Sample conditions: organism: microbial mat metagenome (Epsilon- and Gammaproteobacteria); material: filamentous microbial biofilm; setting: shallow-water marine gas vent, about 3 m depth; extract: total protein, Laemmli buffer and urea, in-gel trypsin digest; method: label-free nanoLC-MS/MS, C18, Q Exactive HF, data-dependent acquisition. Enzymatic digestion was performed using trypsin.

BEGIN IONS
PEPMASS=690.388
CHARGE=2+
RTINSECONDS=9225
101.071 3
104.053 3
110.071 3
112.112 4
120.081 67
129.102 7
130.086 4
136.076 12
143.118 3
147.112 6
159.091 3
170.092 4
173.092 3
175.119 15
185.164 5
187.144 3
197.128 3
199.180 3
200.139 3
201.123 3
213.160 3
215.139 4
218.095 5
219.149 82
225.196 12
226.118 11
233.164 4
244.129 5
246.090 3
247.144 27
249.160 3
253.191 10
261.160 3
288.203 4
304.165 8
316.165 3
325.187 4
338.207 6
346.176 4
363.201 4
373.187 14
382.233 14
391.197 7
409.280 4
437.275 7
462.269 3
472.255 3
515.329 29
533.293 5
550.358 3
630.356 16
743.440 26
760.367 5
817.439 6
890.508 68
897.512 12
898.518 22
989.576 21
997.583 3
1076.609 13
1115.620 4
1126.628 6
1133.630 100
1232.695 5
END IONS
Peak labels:
* 120.08 = F immonium
* 175.12 = y1
* 219.15 = a2
* 226.12 = internal-VGS-H2O
* 233.16 = internal-FI-CO
* 244.13 = internal-VGS
* 247.14 = b2
* 261.16 = internal-FI
* 288.20 = y2
* 304.17 = b3
* 363.20 = a4
* 373.19 = b4-H2O
* 391.20 = b4
* 472.26 = b5-H2O
* 515.33 = y4
* 630.36 = y5
* 743.44 = y6
* 890.51 = y7
* 989.58 = y8
* 1076.61 = y9
* 1115.62 = y10-H2O
* 1133.63 = y10
* 1232.70 = y11
Shortlist:
#1 FVGSVFIDNLLR - high
PTMs: none; Elemental formula: C65H102N16O17; Monoisotopic mass: 1378.7609 Da; Matched intensity: 71%; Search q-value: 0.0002; Measured neutral mass: 1378.761 Da; Stretches of unproven order: N9-L10